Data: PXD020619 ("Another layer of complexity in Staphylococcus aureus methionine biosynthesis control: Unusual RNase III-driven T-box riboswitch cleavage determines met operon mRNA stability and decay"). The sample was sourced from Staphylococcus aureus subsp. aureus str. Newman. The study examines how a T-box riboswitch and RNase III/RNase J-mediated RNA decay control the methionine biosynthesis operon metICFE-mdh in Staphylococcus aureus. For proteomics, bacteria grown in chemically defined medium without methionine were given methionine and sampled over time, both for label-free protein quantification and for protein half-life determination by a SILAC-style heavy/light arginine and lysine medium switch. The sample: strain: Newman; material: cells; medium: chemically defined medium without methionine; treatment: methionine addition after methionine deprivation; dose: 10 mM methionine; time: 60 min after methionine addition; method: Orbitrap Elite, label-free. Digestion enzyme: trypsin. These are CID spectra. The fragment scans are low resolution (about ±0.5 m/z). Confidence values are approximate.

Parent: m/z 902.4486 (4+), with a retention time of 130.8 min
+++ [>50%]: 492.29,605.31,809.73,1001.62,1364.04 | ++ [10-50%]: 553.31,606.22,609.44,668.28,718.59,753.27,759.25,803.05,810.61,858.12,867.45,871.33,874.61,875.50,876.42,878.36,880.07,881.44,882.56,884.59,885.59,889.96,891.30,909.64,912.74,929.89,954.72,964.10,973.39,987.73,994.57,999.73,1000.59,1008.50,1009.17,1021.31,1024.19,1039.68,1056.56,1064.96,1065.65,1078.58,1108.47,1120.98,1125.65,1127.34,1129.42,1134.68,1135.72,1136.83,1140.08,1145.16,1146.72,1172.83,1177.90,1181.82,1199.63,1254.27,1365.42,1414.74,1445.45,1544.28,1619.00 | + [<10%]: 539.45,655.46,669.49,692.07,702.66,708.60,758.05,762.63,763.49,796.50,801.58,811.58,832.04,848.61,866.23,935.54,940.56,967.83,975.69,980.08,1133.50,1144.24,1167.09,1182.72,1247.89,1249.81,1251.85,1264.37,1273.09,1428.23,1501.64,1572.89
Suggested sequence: [+57.0215]-LGFYAPTAGQEASQLASQYALEKEDYILPGYR
Posterior probability: 30%
Annotation: 492.29 y4, 605.31 y5, 606.22 y5+i, 609.44 b5, 692.07 y11^2, 718.59 y6, 832.04 b16^2, 875.50 b17^2, 878.36 b8, 881.44 y7, 882.56 y7+i, 935.54 b9, 973.39 y16^2, 1000.59 y27^3, 1008.50 y17^2, 1021.31 b19^2, 1064.96 y18^2, 1108.47 y9-NH3, 1125.65 y9, 1129.42 y19^2, 1172.83 y20^2, 1177.90 b22^2, 1364.04 b25^2, 1365.42 y24^2, 1445.45 b26^2, 1501.64 b27^2